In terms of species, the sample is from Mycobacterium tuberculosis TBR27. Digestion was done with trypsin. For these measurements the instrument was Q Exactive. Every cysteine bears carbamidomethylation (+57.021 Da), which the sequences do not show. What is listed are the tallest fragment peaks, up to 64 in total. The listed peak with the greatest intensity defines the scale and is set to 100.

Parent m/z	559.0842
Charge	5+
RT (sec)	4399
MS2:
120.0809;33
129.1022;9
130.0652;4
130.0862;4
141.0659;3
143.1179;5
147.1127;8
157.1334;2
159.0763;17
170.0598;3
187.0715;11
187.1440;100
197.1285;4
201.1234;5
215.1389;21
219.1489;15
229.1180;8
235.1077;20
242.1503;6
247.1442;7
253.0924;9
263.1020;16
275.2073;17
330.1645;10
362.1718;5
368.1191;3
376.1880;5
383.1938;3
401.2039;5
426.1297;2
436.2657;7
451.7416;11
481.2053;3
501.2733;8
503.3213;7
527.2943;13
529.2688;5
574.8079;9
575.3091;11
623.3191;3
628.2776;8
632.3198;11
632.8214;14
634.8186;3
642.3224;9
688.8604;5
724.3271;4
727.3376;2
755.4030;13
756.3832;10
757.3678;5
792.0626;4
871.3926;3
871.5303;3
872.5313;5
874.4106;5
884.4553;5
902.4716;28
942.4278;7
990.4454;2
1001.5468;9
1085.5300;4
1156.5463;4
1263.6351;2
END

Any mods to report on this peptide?
None to report.

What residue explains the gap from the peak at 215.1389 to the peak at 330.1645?
The observed gap, 115.0256, agrees with the residue mass of aspartate (D), 115.0269.

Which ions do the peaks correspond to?
y1 +K (147.1127) | y2 +K (275.2073) | y4 +HD (527.2943) | y5 +D (642.3224) | y6 +L (755.4030) | y7 +F (902.4716) | y7++ (451.7416) | y8 +V (1001.5468) | y8++ (501.2733) | y9++ +F (574.8079) | y10 +D (1263.6351) | y10++ (632.3198) | y11++ +L (688.8604) | b2 +TL (215.1389) | b3 +D (330.1645) | b4 +A (401.2039) | b10 (1085.5300) | b11 +A (1156.5463) | y1-H2O (129.1022) | y1-NH3 (130.0862) | y7-H2O (884.4553) | y10-H2O++ (623.3191) | b2-H2O (197.1285) | b4-H2O (383.1938) | a2 (187.1440) | int. TG-H2O (141.0659) | int. TG (159.0763) | int. DA (187.0715) | int. LD-CO (201.1234) | int. FV-CO (219.1489) | int. LD (229.1180) | int. DF-CO (235.1077) | int. FV (247.1442) | int. DH (253.0924) | int. DF (263.1020) | int. DFV (362.1718) | int. DHD (368.1191) | int. LDF (376.1880) | int. LDHD (481.2053) | imm. F (120.0809) | y9++ 13C (575.3091) | y10++ 13C (632.8214)

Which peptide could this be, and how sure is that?
  TLDALTEHGFATGTLDFVFLDHDKK (prob. 0.99)

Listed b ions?
b2, b3, b4, b10 and b11.

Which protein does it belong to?
Probable O-methyltransferase Rv1703c (Rv1703c, L0TAD5), residues 137 to 161.

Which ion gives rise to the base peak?
m/z: 187.1440 | Ion: a2 | Description: the first 2 residues (TL), charge 1+, minus CO

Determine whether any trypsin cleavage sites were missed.
The chain stayed uncut after K24, which makes 1.